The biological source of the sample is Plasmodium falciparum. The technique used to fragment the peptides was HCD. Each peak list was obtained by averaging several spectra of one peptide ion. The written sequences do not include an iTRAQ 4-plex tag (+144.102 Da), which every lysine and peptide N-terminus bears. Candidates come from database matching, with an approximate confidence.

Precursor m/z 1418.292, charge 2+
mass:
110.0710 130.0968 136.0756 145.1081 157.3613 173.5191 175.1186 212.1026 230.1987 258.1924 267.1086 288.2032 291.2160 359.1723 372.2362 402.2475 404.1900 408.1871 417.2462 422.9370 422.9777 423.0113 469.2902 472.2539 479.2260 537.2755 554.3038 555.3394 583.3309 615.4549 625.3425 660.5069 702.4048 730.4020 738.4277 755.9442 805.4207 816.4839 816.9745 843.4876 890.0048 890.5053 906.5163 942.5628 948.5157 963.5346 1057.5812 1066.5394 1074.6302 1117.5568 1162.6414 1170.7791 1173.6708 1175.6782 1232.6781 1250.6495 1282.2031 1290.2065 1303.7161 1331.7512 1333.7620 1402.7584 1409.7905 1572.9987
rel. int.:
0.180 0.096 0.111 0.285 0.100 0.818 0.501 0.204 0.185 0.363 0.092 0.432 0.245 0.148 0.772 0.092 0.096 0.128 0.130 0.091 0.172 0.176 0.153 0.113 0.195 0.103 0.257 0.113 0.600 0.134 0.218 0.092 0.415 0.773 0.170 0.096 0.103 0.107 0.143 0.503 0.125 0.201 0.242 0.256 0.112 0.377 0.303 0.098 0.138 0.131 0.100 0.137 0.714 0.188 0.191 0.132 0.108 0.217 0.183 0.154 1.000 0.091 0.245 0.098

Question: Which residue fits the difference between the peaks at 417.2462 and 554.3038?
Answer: Gap 137.0576: histidine (H), residue mass 137.0589.

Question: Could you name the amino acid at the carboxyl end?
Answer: Arginine, R.

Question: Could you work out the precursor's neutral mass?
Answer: 2834.569 Da = 2 × (m/z − 1.00728).

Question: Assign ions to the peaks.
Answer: 110.0710 immonium H | 145.1081 tag ion | 175.1186 y1 | 212.1026 int. NP | 230.1987 a1 | 258.1924 b1 | 267.1086 int. HE | 288.2032 y2 | 359.1723 int. PNF | 372.2362 b2 | 402.2475 int. KE | 417.2462 y3 | 469.2902 b3 | 472.2539 int. PNFL | 537.2755 y4-NH3 | 554.3038 y4 | 555.3394 a4 | 583.3309 b4 | 625.3425 y5 | 702.4048 a5 | 730.4020 b5 | 738.4277 y6 | 843.4876 b6 | 890.0048 y15^2 | 890.5053 y15^2 M+1 | 906.5163 y8 | 942.5628 b7 | 963.5346 y9 | 1057.5812 b8 | 1173.6708 y11 | 1232.6781 y21^2 | 1409.7905 prec-NH3^2

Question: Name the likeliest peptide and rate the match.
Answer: LNPNFLVDFGKEPLGPALAHELR
Probability correct: 99%
Also possible: none in contention